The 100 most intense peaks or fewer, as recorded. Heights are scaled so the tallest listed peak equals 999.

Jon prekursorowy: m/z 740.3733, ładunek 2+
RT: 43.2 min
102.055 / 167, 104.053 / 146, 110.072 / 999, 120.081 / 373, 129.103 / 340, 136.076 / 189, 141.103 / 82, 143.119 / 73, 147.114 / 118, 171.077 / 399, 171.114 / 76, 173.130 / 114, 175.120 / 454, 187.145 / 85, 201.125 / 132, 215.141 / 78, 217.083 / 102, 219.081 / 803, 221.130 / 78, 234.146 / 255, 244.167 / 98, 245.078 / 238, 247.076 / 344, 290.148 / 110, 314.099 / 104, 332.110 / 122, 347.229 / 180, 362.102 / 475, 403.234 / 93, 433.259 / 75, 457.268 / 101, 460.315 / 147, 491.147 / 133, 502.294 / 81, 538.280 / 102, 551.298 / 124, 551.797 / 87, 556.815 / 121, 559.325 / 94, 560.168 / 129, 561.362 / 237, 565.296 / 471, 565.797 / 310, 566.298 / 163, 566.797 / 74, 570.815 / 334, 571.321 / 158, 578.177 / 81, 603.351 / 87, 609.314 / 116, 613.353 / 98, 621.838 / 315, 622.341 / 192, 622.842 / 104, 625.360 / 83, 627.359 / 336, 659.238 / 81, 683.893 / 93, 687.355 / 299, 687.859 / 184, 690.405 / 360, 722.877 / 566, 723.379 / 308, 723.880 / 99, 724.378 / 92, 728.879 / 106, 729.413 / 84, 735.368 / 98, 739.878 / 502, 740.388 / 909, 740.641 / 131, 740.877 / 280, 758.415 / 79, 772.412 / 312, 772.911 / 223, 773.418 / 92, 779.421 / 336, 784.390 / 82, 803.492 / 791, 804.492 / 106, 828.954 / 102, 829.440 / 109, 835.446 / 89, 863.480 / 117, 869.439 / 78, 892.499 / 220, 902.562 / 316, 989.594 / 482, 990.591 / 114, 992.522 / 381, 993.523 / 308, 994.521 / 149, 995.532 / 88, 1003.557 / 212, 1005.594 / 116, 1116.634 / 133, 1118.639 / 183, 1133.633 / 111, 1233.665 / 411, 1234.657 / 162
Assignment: DMDESVIETLISK (confidence 0.50); DMDESVIETLLSK (confidence 0.50)
I/L variants: identical fragment masses.
Precursor neutral mass: 1478.732 Da
Ions assigned for the first candidate: E immonium = 102.055 | M immonium = 104.053 | y1-H2O = 129.103 | y1 = 147.114 | a2 = 219.081 | y2 = 234.146 | b2 = 247.076 | int DES-H2O = 314.099 | int DES = 332.110 | y3 = 347.229 | b3 = 362.102 | int IETL = 457.268 | y4 = 460.315 | b4 = 491.147 | b5-H2O = 560.168 | y5 = 561.362 | b5 = 578.177 | b6-H2O = 659.238 | y6 = 690.405 | y7 = 803.492 | y7 M+1 = 804.492 | y8 = 902.562 | y9 = 989.594 | y9 M+1 = 990.591 | y10 = 1118.639 | y11 = 1233.665
Further peaks fit a co-eluting peptide: SLFGALLGLAPHER/2 at m/z 740.93, with y1 = 175.120 | b2 = 201.125 | y4 = 538.280 | y5 = 609.314 | y7 = 779.421 | y8 = 892.499 | y9 = 1005.594

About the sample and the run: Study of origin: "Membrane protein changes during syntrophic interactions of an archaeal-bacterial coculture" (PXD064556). The study's record names Nitratidesulfovibrio vulgaris str. Hildenborough and Methanococcus maripaludis S2. Sample details: material: whole cells; medium: CCMA medium, anaerobic, 37 °C; time: stationary phase. Protease used: trypsin. The spectra come from Orbitrap Exploris 480, and fragmentation was by HCD.